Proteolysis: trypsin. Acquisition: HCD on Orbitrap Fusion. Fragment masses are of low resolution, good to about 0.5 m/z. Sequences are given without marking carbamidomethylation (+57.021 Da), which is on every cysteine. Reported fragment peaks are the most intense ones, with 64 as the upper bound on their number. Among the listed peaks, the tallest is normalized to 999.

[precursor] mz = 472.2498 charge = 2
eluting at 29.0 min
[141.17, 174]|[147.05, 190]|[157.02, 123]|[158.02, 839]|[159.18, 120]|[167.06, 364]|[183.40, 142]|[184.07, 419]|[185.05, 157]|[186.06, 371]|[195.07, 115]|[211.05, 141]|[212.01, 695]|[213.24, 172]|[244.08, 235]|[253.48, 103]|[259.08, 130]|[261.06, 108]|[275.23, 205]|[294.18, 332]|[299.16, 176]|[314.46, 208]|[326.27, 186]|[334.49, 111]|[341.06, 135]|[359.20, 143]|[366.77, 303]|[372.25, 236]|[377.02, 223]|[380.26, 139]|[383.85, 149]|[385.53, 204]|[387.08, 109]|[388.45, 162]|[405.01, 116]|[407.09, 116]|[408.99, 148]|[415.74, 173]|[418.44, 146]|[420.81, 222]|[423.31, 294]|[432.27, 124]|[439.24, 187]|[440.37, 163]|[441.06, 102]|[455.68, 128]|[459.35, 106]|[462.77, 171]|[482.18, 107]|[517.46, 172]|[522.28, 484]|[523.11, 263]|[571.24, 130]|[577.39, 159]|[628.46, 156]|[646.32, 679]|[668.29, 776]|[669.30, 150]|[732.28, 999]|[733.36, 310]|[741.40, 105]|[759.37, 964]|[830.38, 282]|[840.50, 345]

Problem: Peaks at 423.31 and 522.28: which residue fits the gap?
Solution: It works out to 98.97, which fits valine (V) (residue mass 99.07).

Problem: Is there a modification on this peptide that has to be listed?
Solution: Yes. On the peptide: oxidation on M7.

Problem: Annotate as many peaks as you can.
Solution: y1 = 147.05 | a2 = 184.07 | b2-NH3 = 195.07 | b2 = 212.01 | y2 = 294.18 | y6²⁺ = 366.77 | y3 = 423.31 | y4 = 522.28 | y6 = 732.28 | y6 iso1 = 733.36

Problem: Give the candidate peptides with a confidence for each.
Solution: PNPIVEM(ox)K [0.99]